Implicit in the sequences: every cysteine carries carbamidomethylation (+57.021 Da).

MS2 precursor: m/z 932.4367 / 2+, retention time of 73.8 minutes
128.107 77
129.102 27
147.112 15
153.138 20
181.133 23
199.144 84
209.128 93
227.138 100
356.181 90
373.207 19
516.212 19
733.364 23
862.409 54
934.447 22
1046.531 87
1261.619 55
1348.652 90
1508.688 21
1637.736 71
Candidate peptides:
* [+42.0106]-IAECSSQLAEEEEKAK (fairly confident, 85%)
Mods: acetylation on the N-terminus
Calculated mass: 1862.8568 Da
Precursor mass error: +1.1 ppm
Matched intensity: 91%
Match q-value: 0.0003
Protein: Myosin-10 (Myh10, Q61879)
Position in protein: 1008-1023
Precursor neutral mass: 1862.859 Da
Stretches of unproven order: I1-A2, S6-Q7, L8-A9, E11-A15
Ion assignments:
147.112 y1
733.364 y6
862.409 y7
1046.531 y9
1261.619 y11
1348.652 y12
1508.688 y13
1637.736 y14
227.138 b2
356.181 b3
516.212 b4
129.102 y1-H2O
209.128 b2-H2O
128.107 a1
199.144 a2

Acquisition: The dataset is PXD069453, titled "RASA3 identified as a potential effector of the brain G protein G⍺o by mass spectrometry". Species of origin: Mus musculus. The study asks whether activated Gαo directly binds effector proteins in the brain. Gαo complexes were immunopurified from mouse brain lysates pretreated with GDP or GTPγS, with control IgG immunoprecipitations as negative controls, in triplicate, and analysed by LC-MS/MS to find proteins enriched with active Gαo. The sample: material: whole brain lysate immunoprecipitate; treatment: anti-Gαo IP, GTPγS; dose: 100 µM nucleotide; extract: gel plug in-gel tryptic digest. The peptides result from digestion with trypsin. Instrument: Q Exactive Plus.